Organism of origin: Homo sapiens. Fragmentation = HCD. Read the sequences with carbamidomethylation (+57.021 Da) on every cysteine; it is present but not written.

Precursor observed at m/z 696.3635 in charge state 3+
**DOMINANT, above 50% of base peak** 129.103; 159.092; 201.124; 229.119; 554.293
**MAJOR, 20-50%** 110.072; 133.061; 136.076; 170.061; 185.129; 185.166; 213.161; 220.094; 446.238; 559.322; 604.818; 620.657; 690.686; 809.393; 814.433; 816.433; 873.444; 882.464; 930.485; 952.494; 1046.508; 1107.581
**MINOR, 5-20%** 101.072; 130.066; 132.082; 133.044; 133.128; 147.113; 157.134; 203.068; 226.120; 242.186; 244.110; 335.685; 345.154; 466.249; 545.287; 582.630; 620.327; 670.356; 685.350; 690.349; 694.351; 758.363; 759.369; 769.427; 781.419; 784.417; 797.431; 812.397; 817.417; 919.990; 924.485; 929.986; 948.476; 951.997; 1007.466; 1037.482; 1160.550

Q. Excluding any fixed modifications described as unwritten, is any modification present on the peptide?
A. No, there is none to report.

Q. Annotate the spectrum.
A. 147.113 = y1, 446.238 = y4, 559.322 = y5, 466.249 = y8^2, 1046.508 = y9, 1160.550 = y10, 694.351 = y12^2, 809.393 = y14^2, 873.444 = y15^2, 582.630 = y15^3, 929.986 = y16^2, 620.327 = y16^3, 229.119 = b2, 814.433 = b7, 129.103 = y1-H2O, 685.350 = y12-H2O^2, 201.124 = a2, 690.349 = precursor-H2O^3, 690.686 = precursor-NH3^3, 620.657 = y16^3+i, 930.485 = y16^2+i

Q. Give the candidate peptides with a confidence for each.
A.
* DLLKTENLNDDEKLNNAK (confident)